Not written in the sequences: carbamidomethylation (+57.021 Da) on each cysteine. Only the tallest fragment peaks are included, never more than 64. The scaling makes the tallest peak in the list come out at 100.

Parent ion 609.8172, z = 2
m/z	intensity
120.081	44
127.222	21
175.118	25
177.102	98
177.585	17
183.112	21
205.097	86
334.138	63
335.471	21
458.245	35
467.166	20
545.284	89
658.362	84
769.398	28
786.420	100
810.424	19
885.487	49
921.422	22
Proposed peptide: GFEVQLSPWR [99%]
Modified residues: none
Chemical formula: C57H83N15O15
Calculated mass: 1217.6193 Da
Bond coverage: 7 of 9
From protein: Probable glutamine--tRNA ligase (qars-1, O62431)
Residues: 373-382
Taxon: Caenorhabditis elegans
Neutral mass: 1217.620 Da
Order not fixed by the main ion series: G1-F2, P8-W9
Assignments: {"175.118": "y1 +R", "458.245": "y3 +PW", "545.284": "y4 +S", "658.362": "y5 +L", "786.420": "y6 +Q", "885.487": "y7 +V", "205.097": "b2 +GF", "334.138": "b3 +E", "769.398": "y6-NH3", "177.102": "a2", "120.081": "imm F"}

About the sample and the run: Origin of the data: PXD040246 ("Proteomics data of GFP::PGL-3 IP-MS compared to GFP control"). Sample origin: Caenorhabditis elegans. Experimental condition: material: embryos; treatment: heat stress (26 °C); extract: GFP-Trap immunoprecipitation. The digestion used trypsin. Note that the data were acquired on Orbitrap Exploris 480 with HCD fragmentation.